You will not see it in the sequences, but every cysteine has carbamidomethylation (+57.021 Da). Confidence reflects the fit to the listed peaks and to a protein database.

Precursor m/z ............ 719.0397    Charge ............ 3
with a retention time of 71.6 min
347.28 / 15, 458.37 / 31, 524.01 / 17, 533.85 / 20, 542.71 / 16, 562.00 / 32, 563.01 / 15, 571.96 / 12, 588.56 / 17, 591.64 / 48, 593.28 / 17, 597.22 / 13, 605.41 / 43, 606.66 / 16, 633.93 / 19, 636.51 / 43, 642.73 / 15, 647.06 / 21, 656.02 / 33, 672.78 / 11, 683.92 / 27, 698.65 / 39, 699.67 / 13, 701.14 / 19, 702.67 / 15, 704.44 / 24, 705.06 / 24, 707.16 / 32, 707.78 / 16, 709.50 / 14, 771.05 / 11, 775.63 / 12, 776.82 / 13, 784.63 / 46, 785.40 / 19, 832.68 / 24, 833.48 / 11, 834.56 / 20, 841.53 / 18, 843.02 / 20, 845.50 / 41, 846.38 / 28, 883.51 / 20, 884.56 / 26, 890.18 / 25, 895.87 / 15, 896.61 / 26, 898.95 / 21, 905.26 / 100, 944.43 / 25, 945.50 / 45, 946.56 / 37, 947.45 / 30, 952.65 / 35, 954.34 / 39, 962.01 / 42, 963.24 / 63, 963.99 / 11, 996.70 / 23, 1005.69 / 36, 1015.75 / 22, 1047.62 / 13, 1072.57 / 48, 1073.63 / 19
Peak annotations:
  347.28 y(3)
  588.56 y(5)
  542.71 y(9)++
  606.66 y(11)++
  963.24 y(17)++
  944.43 b(8)
  1072.57 b(10)
  605.41 b(11)++
  784.63 b(14)++
  905.26 b(16)++
  562.00 y(15)+++ or y(10)-H2O++
  647.06 b(12)-H2O++ or y(12)-H2O++
  656.02 y(12)++ or b(12)++
  845.50 y(7) or b(7)
  1073.63 b(10) M+1
Best candidate: TEELSREVAGHTEQLQISK 99%
Modifications: none; Formula: C90H151N27O34; Calculated monoisotopic mass: 2154.0917 Da; Explained intensity: 32%; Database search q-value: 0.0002; Protein's organism: Canis lupus; Neutral mass: 2154.097 Da

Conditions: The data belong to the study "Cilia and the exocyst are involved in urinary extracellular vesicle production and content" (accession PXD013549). Source organism: Canis lupus familiaris. Experimental condition: strain: MDCK; material: extracellular vesicles from conditioned medium; medium: MEM with 5% exosome-depleted FBS; extract: ultracentrifugation pellet, tryptic digest. Proteolytic enzyme: trypsin. Spectra were acquired on LTQ Orbitrap Elite. MS2 resolution: low (0.5 m/z tolerance).